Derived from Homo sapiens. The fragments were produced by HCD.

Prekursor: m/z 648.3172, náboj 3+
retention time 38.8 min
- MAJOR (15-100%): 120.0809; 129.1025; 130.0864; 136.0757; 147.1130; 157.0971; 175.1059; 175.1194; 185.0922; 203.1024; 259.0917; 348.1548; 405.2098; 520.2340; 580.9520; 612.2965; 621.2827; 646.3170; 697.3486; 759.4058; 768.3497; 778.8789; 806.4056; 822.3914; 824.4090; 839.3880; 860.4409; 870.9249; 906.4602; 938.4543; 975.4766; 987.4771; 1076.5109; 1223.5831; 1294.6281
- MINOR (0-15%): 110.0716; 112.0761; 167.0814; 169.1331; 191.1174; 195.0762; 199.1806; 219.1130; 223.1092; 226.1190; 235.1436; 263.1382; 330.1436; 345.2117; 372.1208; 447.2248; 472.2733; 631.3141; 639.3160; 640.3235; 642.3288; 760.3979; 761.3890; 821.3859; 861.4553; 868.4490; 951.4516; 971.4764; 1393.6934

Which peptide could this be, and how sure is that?
1. TTPSYVAFTDTERLVGDA	0.99

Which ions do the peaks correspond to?
759.4058 is y7 | 860.4409 is y8 | 975.4766 is y9 | 1076.5109 is y10 | 1223.5831 is y11 | 612.2965 is y11++ | 1294.6281 is y12 | 1393.6934 is y13 | 697.3486 is y13++ | 778.8789 is y14++ | 822.3914 is y15++ | 870.9249 is y16++ | 580.9520 is y16+++ | 203.1024 is b2 | 185.0922 is b2-H2O | 631.3141 is b6-H2O | 175.1059 is a2 | 330.1436 is internal PSY-H2O | 348.1548 is internal PSY | 447.2248 is internal PSYV | 120.0809 is Imm-F | 136.0757 is Imm-Y